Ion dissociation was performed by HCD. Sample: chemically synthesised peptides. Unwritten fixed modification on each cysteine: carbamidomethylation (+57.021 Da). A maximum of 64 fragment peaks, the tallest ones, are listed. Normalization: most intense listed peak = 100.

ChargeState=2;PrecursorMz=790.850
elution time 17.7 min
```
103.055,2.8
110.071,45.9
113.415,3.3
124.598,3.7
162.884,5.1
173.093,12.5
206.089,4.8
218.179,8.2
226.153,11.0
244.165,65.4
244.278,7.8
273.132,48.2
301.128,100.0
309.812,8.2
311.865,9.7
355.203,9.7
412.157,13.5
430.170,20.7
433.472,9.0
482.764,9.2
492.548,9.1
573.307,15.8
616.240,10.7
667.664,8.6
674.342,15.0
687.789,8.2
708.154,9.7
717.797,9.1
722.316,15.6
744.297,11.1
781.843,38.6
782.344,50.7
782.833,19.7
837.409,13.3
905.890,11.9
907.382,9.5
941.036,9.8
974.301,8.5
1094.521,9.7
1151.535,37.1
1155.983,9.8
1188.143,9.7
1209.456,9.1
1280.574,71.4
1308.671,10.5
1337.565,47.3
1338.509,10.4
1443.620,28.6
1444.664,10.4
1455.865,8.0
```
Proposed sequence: HYEGEQYTSNQPK
How sure: high
Next best: none
Mods: none
Molecular formula: C68H97N19O25
Theoretical neutral mass: 1579.6903 Da
Matched intensity: 74%
Backbone bonds with an ion: 10 of 12
Peak annotations:
imm H: 110.071
y2-H2O: 226.153
y2: 244.165
a2: 273.132
b2: 301.128
y3-NH3: 355.203
b3-H2O: 412.157
b3: 430.170
y5: 573.307
b5: 616.240
y6: 674.342
b12++: 717.797
y12++: 722.316
b6: 744.297
precursor-H2O++: 781.843
precursor-NH3++: 782.344
y7: 837.409
y9: 1094.521
y10: 1151.535
y11: 1280.574
b11: 1337.565
y12: 1443.620